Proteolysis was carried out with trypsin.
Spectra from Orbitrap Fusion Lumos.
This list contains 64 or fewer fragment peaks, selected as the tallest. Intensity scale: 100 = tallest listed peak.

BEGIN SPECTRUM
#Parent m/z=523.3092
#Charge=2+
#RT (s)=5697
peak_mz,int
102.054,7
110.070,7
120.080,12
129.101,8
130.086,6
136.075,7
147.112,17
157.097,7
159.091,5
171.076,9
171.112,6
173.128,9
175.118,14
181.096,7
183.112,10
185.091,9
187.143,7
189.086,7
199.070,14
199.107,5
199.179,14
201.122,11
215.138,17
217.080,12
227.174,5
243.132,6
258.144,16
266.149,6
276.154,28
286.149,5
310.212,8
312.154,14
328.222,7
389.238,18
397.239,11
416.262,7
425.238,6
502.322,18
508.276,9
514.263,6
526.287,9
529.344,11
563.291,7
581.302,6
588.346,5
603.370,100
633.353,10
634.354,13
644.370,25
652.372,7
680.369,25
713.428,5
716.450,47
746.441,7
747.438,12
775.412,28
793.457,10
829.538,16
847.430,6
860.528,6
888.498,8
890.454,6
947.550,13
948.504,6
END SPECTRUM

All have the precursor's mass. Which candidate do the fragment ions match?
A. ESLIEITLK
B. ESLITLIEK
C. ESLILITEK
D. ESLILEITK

B.

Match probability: 99%
Identified fragments:
m/z 102.054: a1
m/z 129.101: y1-H2O
m/z 130.086: y1-NH3
m/z 147.112: y1
m/z 173.128: int. SL-CO
m/z 183.112: int. SL-H2O
m/z 187.143: int. IT-CO
m/z 189.086: a2
m/z 199.070: b2-H2O
m/z 199.179: int. LI-CO
m/z 201.122: int. SL
m/z 215.138: int. IT
m/z 217.080: b2
m/z 227.174: int. LI
m/z 243.132: int. IE
m/z 258.144: y2-H2O
m/z 276.154: y2
m/z 310.212: int. LIT-H2O
m/z 312.154: b3-H2O
m/z 328.222: int. LIT
m/z 389.238: y3
m/z 425.238: b4-H2O
m/z 502.322: y4
m/z 526.287: b5-H2O
m/z 603.370: y5
m/z 716.450: y6
m/z 829.538: y7
Probably mixed in: ERPPTVIMDLIQR [z=3] - y1 175.118, b2 286.149, y3 416.262, y4 529.344, b5 581.302, y5 644.370, b6 680.369, y6 775.412, b7 793.457, y7 888.498